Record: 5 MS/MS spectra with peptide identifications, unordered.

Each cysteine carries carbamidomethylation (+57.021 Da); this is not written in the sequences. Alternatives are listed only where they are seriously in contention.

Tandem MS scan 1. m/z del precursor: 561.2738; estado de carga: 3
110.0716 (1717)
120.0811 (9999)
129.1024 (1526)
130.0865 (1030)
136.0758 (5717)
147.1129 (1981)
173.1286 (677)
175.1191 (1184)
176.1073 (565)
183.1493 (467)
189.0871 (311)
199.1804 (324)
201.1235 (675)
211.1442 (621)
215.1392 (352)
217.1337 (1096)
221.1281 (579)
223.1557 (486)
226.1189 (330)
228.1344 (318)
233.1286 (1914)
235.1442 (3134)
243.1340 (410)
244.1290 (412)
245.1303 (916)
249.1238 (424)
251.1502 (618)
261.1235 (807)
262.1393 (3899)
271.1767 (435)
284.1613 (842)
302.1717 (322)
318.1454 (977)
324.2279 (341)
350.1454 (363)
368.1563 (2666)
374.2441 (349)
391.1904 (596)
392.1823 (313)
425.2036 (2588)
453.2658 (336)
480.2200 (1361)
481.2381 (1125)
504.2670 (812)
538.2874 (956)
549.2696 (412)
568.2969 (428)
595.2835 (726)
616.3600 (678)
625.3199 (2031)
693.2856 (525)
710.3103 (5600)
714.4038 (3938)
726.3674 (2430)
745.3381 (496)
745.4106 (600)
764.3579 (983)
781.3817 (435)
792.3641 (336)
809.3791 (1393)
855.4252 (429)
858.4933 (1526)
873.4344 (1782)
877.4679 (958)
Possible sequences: {"TEHINDVFTSLYDK": 0.99}
Observed mass: 1680.800 Da
Peak labels:
110.0716 (1717) [imm H]
120.0811 (9999) [imm F]
129.1024 (1526) [y(1)-H2O+]
130.0865 (1030) [y(1)-NH3+]
136.0758 (5717) [imm Y]
147.1129 (1981) [y(1)+]
173.1286 (677) [SL-CO internal]
175.1191 (1184) [n/a]
176.1073 (565) [n/a]
183.1493 (467) [n/a]
189.0871 (311) [TS internal]
199.1804 (324) [n/a]
201.1235 (675) [SL internal]
211.1442 (621) [n/a]
215.1392 (352) [n/a]
217.1337 (1096) [n/a]
221.1281 (579) [FT-CO internal]
223.1557 (486) [HI-CO internal]
226.1189 (330) [n/a]
228.1344 (318) [IN internal]
233.1286 (1914) [n/a]
235.1442 (3134) [n/a]
243.1340 (410) [n/a]
244.1290 (412) [y(2)-H2O+]
245.1303 (916) [n/a]
249.1238 (424) [FT internal]
251.1502 (618) [HI internal]
261.1235 (807) [n/a]
262.1393 (3899) [y(2)+]
271.1767 (435) [n/a]
284.1613 (842) [TSL-H2O internal]
302.1717 (322) [TSL internal]
318.1454 (977) [n/a]
324.2279 (341) [n/a]
350.1454 (363) [b(3)-H2O+]
368.1563 (2666) [b(3)+]
374.2441 (349) [n/a]
391.1904 (596) [n/a]
392.1823 (313) [LYD internal]
425.2036 (2588) [y(3)+]
453.2658 (336) [n/a]
480.2200 (1361) [HIND internal]
481.2381 (1125) [b(4)+]
504.2670 (812) [n/a]
538.2874 (956) [y(4)+]
549.2696 (412) [n/a]
568.2969 (428) [n/a]
595.2835 (726) [b(5)+]
616.3600 (678) [n/a]
625.3199 (2031) [y(5)+]
693.2856 (525) [b(6)-NH3+]
710.3103 (5600) [b(6)+]
714.4038 (3938) [n/a]
726.3674 (2430) [y(6)+]
745.3381 (496) [n/a]
745.4106 (600) [n/a]
764.3579 (983) [n/a]
781.3817 (435) [a(7)+]
792.3641 (336) [n/a]
809.3791 (1393) [b(7)+]
855.4252 (429) [y(7)-H2O+]
858.4933 (1526) [n/a]
873.4344 (1782) [y(7)+]
877.4679 (958) [n/a]

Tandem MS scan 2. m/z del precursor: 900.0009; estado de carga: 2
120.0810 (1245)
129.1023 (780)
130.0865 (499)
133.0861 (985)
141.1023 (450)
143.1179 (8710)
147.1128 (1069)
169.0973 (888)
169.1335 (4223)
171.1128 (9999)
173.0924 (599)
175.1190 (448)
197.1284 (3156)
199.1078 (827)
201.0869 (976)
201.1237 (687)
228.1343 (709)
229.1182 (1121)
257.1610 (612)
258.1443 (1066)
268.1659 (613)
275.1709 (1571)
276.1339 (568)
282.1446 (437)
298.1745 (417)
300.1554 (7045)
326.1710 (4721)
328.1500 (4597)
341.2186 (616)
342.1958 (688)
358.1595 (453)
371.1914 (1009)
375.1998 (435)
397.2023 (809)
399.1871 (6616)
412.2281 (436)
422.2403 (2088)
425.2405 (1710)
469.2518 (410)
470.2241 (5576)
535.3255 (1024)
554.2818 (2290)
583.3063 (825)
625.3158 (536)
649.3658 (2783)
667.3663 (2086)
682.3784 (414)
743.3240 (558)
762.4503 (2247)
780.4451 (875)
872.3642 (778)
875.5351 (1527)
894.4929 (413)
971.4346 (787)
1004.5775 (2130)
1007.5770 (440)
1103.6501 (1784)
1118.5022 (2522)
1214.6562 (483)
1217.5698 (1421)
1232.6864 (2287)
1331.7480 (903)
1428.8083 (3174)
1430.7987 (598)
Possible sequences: {"AVEAPVEVEIINLFQK": 0.99}
Observed mass: 1797.987 Da
Peak labels:
120.0810 (1245) [imm F]
129.1023 (780) [y(1)-H2O+]
130.0865 (499) [y(1)-NH3+]
133.0861 (985) [n/a]
141.1023 (450) [AP-CO internal]
143.1179 (8710) [a(2)+]
147.1128 (1069) [y(1)+]
169.0973 (888) [AP internal]
169.1335 (4223) [PV-CO internal]
171.1128 (9999) [b(2)+]
173.0924 (599) [EA-CO internal]
175.1190 (448) [n/a]
197.1284 (3156) [PV internal]
199.1078 (827) [n/a]
201.0869 (976) [EA internal]
201.1237 (687) [VE-CO internal]
228.1343 (709) [IN internal]
229.1182 (1121) [VE internal]
257.1610 (612) [y(2)-H2O+]
258.1443 (1066) [y(2)-NH3+]
268.1659 (613) [APV internal]
275.1709 (1571) [y(2)+]
276.1339 (568) [FQ internal]
282.1446 (437) [b(3)-H2O+]
298.1745 (417) [n/a]
300.1554 (7045) [b(3)+]
326.1710 (4721) [PVE internal]
328.1500 (4597) [n/a]
341.2186 (616) [IIN internal]
342.1958 (688) [n/a]
358.1595 (453) [EVE internal]
371.1914 (1009) [b(4)+]
375.1998 (435) [NLF internal]
397.2023 (809) [n/a]
399.1871 (6616) [n/a]
412.2281 (436) [n/a]
422.2403 (2088) [y(3)+]
425.2405 (1710) [PVEV internal]
469.2518 (410) [n/a]
470.2241 (5576) [n/a]
535.3255 (1024) [y(4)+]
554.2818 (2290) [PVEVE internal]
583.3063 (825) [n/a]
625.3158 (536) [n/a]
649.3658 (2783) [y(5)+]
667.3663 (2086) [PVEVEI internal]
682.3784 (414) [n/a]
743.3240 (558) [n/a]
762.4503 (2247) [y(6)+]
780.4451 (875) [n/a]
872.3642 (778) [n/a]
875.5351 (1527) [y(7)+]
894.4929 (413) [n/a]
971.4346 (787) [n/a]
1004.5775 (2130) [y(8)+]
1007.5770 (440) [n/a]
1103.6501 (1784) [y(9)+]
1118.5022 (2522) [n/a]
1214.6562 (483) [n/a]
1217.5698 (1421) [n/a]
1232.6864 (2287) [y(10)+]
1331.7480 (903) [y(11)+]
1428.8083 (3174) [y(12)+]
1430.7987 (598) [n/a]

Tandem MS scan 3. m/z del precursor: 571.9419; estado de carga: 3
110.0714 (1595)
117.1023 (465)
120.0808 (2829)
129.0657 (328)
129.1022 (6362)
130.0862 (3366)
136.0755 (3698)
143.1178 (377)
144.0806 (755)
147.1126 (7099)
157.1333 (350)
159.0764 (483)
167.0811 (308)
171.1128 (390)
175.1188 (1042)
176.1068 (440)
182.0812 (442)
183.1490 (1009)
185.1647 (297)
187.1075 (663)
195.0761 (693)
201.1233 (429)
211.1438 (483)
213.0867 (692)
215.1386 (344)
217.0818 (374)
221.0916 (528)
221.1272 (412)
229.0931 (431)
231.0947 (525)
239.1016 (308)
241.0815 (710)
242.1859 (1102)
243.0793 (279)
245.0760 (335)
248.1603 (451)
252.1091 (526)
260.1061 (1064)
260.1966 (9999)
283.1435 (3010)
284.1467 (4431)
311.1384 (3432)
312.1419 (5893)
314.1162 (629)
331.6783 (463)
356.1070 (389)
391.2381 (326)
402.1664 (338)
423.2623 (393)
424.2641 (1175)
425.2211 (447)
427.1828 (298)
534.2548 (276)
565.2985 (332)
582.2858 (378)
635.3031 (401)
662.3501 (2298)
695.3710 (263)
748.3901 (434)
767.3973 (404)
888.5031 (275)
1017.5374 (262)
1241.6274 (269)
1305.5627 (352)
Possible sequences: {"EEDVNHNKLEDMIK": 0.90}
Observed mass: 1712.804 Da
Peak labels:
110.0714 (1595) [imm H]
117.1023 (465) [n/a]
120.0808 (2829) [n/a]
129.0657 (328) [n/a]
129.1022 (6362) [y(1)-H2O+]
130.0862 (3366) [y(1)-NH3+]
136.0755 (3698) [n/a]
143.1178 (377) [n/a]
144.0806 (755) [n/a]
147.1126 (7099) [y(1)+]
157.1333 (350) [n/a]
159.0764 (483) [n/a]
167.0811 (308) [n/a]
171.1128 (390) [n/a]
175.1188 (1042) [n/a]
176.1068 (440) [n/a]
182.0812 (442) [n/a]
183.1490 (1009) [n/a]
185.1647 (297) [n/a]
187.1075 (663) [n/a]
195.0761 (693) [n/a]
201.1233 (429) [n/a]
211.1438 (483) [n/a]
213.0867 (692) [n/a]
215.1386 (344) [n/a]
217.0818 (374) [n/a]
221.0916 (528) [n/a]
221.1272 (412) [n/a]
229.0931 (431) [n/a]
231.0947 (525) [a(2)+]
239.1016 (308) [n/a]
241.0815 (710) [b(2)-H2O+]
242.1859 (1102) [y(2)-H2O+]
243.0793 (279) [n/a]
245.0760 (335) [n/a]
248.1603 (451) [n/a]
252.1091 (526) [n/a]
260.1061 (1064) [n/a]
260.1966 (9999) [y(2)+]
283.1435 (3010) [n/a]
284.1467 (4431) [n/a]
311.1384 (3432) [n/a]
312.1419 (5893) [n/a]
314.1162 (629) [n/a]
331.6783 (463) [n/a]
356.1070 (389) [b(3)-H2O+]
391.2381 (326) [y(3)+]
402.1664 (338) [n/a]
423.2623 (393) [n/a]
424.2641 (1175) [n/a]
425.2211 (447) [n/a]
427.1828 (298) [n/a]
534.2548 (276) [n/a]
565.2985 (332) [n/a]
582.2858 (378) [n/a]
635.3031 (401) [y(5)+]
662.3501 (2298) [n/a]
695.3710 (263) [n/a]
748.3901 (434) [y(6)+]
767.3973 (404) [n/a]
888.5031 (275) [n/a]
1017.5374 (262) [n/a]
1241.6274 (269) [y(10)+]
1305.5627 (352) [b(11)-H2O+]

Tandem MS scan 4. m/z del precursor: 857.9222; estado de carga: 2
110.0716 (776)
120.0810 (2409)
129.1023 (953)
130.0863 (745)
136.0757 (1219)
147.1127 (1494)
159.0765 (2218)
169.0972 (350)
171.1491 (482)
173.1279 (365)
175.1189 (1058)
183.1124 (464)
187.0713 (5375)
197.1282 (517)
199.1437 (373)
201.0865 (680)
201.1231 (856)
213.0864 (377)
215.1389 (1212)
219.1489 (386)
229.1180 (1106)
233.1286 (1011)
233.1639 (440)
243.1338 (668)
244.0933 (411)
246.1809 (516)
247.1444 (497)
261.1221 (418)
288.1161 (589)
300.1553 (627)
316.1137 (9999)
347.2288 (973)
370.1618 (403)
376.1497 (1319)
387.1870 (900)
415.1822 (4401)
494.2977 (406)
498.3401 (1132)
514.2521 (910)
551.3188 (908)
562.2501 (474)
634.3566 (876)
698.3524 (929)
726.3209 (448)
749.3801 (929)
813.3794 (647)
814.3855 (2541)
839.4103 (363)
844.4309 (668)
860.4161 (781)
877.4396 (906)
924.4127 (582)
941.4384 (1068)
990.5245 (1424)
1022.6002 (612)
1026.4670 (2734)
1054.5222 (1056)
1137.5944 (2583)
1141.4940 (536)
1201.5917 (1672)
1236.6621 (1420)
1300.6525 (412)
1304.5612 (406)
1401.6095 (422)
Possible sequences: {"DAEVVFIQDM[+15.9949]GFTVK": 0.99}
Observed mass: 1713.830 Da
Peak labels:
110.0716 (776) [n/a]
120.0810 (2409) [imm F]
129.1023 (953) [y(1)-H2O+]
130.0863 (745) [y(1)-NH3+]
136.0757 (1219) [n/a]
147.1127 (1494) [y(1)+]
159.0765 (2218) [a(2)+]
169.0972 (350) [n/a]
171.1491 (482) [VV-CO internal]
173.1279 (365) [TV-CO internal]
175.1189 (1058) [n/a]
183.1124 (464) [TV-H2O internal]
187.0713 (5375) [b(2)+]
197.1282 (517) [n/a]
199.1437 (373) [VV internal]
201.0865 (680) [AE internal]
201.1231 (856) [TV internal]
213.0864 (377) [n/a]
215.1389 (1212) [n/a]
219.1489 (386) [VF-CO internal]
229.1180 (1106) [EV internal]
233.1286 (1011) [n/a]
233.1639 (440) [n/a]
243.1338 (668) [n/a]
244.0933 (411) [QD internal]
246.1809 (516) [y(2)+]
247.1444 (497) [VF internal]
261.1221 (418) [n/a]
288.1161 (589) [a(3)+]
300.1553 (627) [AEV internal]
316.1137 (9999) [b(3)+]
347.2288 (973) [y(3)+]
370.1618 (403) [n/a]
376.1497 (1319) [n/a]
387.1870 (900) [a(4)+]
415.1822 (4401) [b(4)+]
494.2977 (406) [y(4)+]
498.3401 (1132) [n/a]
514.2521 (910) [b(5)+]
551.3188 (908) [y(5)+]
562.2501 (474) [n/a]
634.3566 (876) [y(6)-CH4SO+]
698.3524 (929) [y(6)+]
726.3209 (448) [n/a]
749.3801 (929) [y(7)-CH4SO+]
813.3794 (647) [y(7)+]
814.3855 (2541) [n/a]
839.4103 (363) [n/a]
844.4309 (668) [n/a]
860.4161 (781) [n/a]
877.4396 (906) [y(8)-CH4SO+]
924.4127 (582) [y(8)-NH3+]
941.4384 (1068) [y(8)+]
990.5245 (1424) [y(9)-CH4SO+]
1022.6002 (612) [n/a]
1026.4670 (2734) [n/a]
1054.5222 (1056) [y(9)+]
1137.5944 (2583) [y(10)-CH4SO+]
1141.4940 (536) [n/a]
1201.5917 (1672) [y(10)+]
1236.6621 (1420) [y(11)-CH4SO+]
1300.6525 (412) [y(11)+]
1304.5612 (406) [n/a]
1401.6095 (422) [n/a]

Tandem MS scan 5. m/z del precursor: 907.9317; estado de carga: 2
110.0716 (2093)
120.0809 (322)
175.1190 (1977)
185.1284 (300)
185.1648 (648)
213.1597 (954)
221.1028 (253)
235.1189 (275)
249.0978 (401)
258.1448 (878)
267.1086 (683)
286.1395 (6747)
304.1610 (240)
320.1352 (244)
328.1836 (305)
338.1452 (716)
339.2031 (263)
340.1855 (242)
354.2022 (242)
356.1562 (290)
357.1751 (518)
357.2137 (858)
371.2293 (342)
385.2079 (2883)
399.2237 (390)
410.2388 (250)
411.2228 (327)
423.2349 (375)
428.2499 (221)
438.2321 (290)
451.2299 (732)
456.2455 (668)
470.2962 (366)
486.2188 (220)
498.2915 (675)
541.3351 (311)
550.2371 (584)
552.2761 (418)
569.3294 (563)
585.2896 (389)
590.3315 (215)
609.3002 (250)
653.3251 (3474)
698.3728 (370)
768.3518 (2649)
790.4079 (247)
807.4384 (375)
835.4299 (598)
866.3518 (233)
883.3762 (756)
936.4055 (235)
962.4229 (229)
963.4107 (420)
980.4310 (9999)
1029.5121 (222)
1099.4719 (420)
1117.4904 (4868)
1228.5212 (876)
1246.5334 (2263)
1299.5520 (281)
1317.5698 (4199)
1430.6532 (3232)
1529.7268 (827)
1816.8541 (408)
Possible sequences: {"GDIVLAEHPDDTTFER": 0.99}
Observed mass: 1813.849 Da
Peak labels:
110.0716 (2093) [imm H]
120.0809 (322) [imm F]
175.1190 (1977) [y(1)+]
185.1284 (300) [LA internal]
185.1648 (648) [IV-CO internal]
213.1597 (954) [IV internal]
221.1028 (253) [n/a]
235.1189 (275) [HP internal]
249.0978 (401) [EH-H2O internal]
258.1448 (878) [a(3)+]
267.1086 (683) [EH internal]
286.1395 (6747) [b(3)+]
304.1610 (240) [y(2)+]
320.1352 (244) [AEH-H2O internal]
328.1836 (305) [DIV internal]
338.1452 (716) [AEH internal]
339.2031 (263) [n/a]
340.1855 (242) [n/a]
354.2022 (242) [n/a]
356.1562 (290) [n/a]
357.1751 (518) [n/a]
357.2137 (858) [a(4)+]
371.2293 (342) [n/a]
385.2079 (2883) [b(4)+]
399.2237 (390) [n/a]
410.2388 (250) [n/a]
411.2228 (327) [n/a]
423.2349 (375) [n/a]
428.2499 (221) [n/a]
438.2321 (290) [n/a]
451.2299 (732) [y(3)+]
456.2455 (668) [n/a]
470.2962 (366) [a(5)+]
486.2188 (220) [n/a]
498.2915 (675) [b(5)+]
541.3351 (311) [a(6)+]
550.2371 (584) [n/a]
552.2761 (418) [y(4)+]
569.3294 (563) [b(6)+]
585.2896 (389) [n/a]
590.3315 (215) [n/a]
609.3002 (250) [n/a]
653.3251 (3474) [y(5)+]
698.3728 (370) [b(7)+]
768.3518 (2649) [y(6)+]
790.4079 (247) [n/a]
807.4384 (375) [a(8)+]
835.4299 (598) [b(8)+]
866.3518 (233) [y(7)-NH3+]
883.3762 (756) [y(7)+]
936.4055 (235) [n/a]
962.4229 (229) [y(8)-H2O+]
963.4107 (420) [y(8)-NH3+]
980.4310 (9999) [y(8)+]
1029.5121 (222) [n/a]
1099.4719 (420) [y(9)-H2O+]
1117.4904 (4868) [y(9)+]
1228.5212 (876) [y(10)-H2O+]
1246.5334 (2263) [y(10)+]
1299.5520 (281) [y(11)-H2O+]
1317.5698 (4199) [y(11)+]
1430.6532 (3232) [y(12)+]
1529.7268 (827) [y(13)+]
1816.8541 (408) [n/a]

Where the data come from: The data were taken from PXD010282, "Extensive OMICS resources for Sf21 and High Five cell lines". The study covers Spodoptera frugiperda and Trichoplusia ni. Enzyme used for proteolysis: trypsin. Peaks come from MaxQuant's processed lists, in which most multiply charged fragments are given as 1+.